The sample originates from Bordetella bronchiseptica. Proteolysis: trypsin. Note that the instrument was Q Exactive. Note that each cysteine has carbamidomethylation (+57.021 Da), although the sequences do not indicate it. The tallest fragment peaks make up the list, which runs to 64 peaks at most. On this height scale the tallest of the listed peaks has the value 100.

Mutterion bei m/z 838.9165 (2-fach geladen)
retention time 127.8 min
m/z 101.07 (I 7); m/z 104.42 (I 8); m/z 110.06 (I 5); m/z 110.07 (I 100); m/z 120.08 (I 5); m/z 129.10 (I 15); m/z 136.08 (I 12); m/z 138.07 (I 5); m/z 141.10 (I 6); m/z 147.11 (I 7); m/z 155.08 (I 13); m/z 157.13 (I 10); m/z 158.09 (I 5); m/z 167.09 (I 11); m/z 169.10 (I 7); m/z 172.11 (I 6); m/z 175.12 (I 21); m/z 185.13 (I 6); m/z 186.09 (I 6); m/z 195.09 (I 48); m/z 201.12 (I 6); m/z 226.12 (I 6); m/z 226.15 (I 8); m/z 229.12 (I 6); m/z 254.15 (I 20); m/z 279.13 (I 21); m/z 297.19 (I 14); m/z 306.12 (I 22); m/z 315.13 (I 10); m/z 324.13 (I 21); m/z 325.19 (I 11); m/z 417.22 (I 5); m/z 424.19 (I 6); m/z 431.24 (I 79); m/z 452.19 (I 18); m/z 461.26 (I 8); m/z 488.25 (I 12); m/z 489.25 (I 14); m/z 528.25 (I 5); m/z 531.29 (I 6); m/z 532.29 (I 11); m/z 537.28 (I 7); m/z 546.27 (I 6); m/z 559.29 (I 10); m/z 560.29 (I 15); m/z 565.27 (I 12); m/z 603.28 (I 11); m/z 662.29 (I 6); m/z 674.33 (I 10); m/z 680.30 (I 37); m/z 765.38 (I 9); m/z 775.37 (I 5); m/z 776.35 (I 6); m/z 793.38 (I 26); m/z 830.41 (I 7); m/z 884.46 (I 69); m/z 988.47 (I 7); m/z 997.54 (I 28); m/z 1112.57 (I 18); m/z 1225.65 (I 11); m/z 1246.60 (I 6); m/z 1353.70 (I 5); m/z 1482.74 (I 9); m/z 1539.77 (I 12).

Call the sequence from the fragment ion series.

Precursor m/z 838.9165, charge 2+, neutral mass 1675.818 Da.

From a start of water plus a proton (19.018), the y ions read from the C-terminal end:
y1 175.12: +156.10 = R
y 431.24: +256.12 = a mass that would fit Q + Q
y 546.27: +115.03 = a mass that would fit D
y 603.28: +57.01 = G
y 674.33: +71.05 = A
y 884.46: +210.13 = a gap that fits L/I + P (order open)
y 997.54: +113.08 = L/I
y 1112.57: +115.03 = D
y 1225.65: +113.08 = L/I
y 1353.70: +128.05 = Q
y 1482.74: +129.04 = E
y 1539.77: +57.03 = G
Remainder from the last y ion to MH+: 137.06 = H

From the N-terminus, the b series, with one proton (1.007) as its origin:
b2 195.09: +194.08 = a gap that fits G + H (order open)
b3 324.13: +129.04 = E
b4 452.19: +128.06 = Q
b5 565.27: +113.08 = L/I
b6 680.30: +115.03 = D
b7 793.38: +113.08 = L/I
b 1246.60: +453.22 = a gap that this step does not resolve

Putting the steps together: HGEQLDL[gap 210.13]AG[gap 115.03][gap 256.12]R. This is not a full sequence. I and L are not distinguished.

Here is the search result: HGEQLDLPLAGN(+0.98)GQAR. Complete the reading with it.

210.13 Da is PL, whose residues add up to 210.137.
115.03 Da is N(+0.98), whose residues add up to 115.027.
256.12 Da is GQA, whose residues add up to 256.117.
The whole peptide comes to 1675.828 Da, against 1675.818 measured.

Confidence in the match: 0.99
Fragment ions: {"imm(Q)": 101.07, "imm(H)": 110.07, "internal LA-CO": 157.13, "y1-NH3": 158.09, "a2": 167.09, "y1": 175.12, "internal LA": 185.13, "internal GQ": 186.09, "b2": 195.09, "internal LD-CO": 201.12, "internal LD": 229.12, "b3-H2O": 306.12, "internal GEQ": 315.13, "b3": 324.13, "a4": 424.19, "y4": 431.24, "b4": 452.19, "a5": 537.28, "y5": 546.27, "b5": 565.27, "y6": 603.28, "b6-H2O": 662.29, "y7": 674.33, "b6": 680.30, "a7": 765.38, "b7-H2O": 775.37, "b7-NH3": 776.35, "b7": 793.38, "p-NH3 2+": 830.41, "y9": 884.46, "y10": 997.54, "y11": 1112.57, "y12": 1225.65, "b12": 1246.60, "y13": 1353.70, "y14": 1482.74, "y15": 1539.77}